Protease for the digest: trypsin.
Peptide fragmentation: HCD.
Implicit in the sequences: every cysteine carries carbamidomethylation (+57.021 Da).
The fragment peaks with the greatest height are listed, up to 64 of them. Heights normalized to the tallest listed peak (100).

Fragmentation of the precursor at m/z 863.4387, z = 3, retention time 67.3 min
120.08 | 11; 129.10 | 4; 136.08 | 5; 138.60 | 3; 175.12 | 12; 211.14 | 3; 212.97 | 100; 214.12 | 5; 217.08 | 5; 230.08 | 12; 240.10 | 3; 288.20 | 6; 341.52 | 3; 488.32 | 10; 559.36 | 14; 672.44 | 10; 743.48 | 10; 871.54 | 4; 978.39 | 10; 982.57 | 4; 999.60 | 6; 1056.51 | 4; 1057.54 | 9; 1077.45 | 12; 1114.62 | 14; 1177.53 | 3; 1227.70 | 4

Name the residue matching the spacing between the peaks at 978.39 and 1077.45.
Measured gap 99.06 versus residue mass 99.07: a match to valine (V).

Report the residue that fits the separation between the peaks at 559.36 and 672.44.
The gap equals 113.08 and corresponds to leucine or isoleucine (L/I), which has a residue mass of 113.08.

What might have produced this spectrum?
YPDM[Oxidation]PTAADVVNALDQQALASILR
Probability: 0.99
Could also be: none

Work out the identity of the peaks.
1114.62 -> y10, 559.36 -> y5, 1077.45 -> b10, 175.12 -> y1, 743.48 -> y7, 488.32 -> y4, 978.39 -> b9, 672.44 -> y6, 288.20 -> y2, 999.60 -> y9, 214.12 -> internal-VN, 136.08 -> Imm-Y, 982.57 -> y9-NH3, 1227.70 -> y11, 871.54 -> y8

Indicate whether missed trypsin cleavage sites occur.
None.